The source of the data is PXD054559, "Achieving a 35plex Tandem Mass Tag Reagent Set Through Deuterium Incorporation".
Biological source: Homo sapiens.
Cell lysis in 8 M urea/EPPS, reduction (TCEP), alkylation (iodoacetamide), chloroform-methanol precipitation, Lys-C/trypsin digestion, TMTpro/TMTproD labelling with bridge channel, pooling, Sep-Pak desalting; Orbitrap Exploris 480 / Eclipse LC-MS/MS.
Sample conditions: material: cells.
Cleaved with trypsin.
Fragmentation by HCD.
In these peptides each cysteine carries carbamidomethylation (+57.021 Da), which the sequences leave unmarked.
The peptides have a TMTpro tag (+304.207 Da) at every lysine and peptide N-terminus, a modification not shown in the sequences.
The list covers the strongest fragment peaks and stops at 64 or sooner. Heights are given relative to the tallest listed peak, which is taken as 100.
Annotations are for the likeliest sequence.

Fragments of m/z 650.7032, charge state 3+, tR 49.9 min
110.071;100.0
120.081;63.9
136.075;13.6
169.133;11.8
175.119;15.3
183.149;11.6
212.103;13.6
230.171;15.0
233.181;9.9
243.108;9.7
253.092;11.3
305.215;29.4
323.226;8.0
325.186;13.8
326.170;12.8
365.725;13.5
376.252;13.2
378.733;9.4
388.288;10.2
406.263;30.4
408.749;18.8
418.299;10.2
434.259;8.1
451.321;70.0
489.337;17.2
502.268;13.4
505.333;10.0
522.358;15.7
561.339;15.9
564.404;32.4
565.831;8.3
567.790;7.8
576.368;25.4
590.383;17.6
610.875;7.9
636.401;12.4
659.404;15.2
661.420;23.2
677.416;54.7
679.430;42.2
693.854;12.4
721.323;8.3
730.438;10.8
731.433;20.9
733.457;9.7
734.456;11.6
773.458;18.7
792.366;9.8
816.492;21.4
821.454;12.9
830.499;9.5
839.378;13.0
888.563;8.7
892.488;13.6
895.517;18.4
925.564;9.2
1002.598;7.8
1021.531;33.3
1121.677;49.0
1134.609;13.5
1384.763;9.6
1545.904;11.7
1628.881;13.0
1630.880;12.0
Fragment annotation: 110.071 [imm H] | 305.215 [intact tag] | 376.252 [b(1)] | 408.749 [y(4)^2] | 451.321 [y(1)] | 489.337 [b(2)] | 564.404 [y(2)] | 590.383 [b(3)] | 661.420 [b(4)] | 679.430 [y(3)] | 693.854 [b(10)^2] | 816.492 [y(4)] | 821.454 [b(5)] | 892.488 [b(6)] | 1021.531 [b(7)] | 1134.609 [b(8)]
Shortlist:
  AITACAELHDLK, probability 99%
Modifications: only the fixed ones
Calculated mass: 1949.0901 Da
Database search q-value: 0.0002
From protein: Paladin (PALD1, Q9ULE6)
Position in protein: 378-389
Species: Homo sapiens
Neutral mass: 1949.088 Da
Order not fixed by the main ion series: none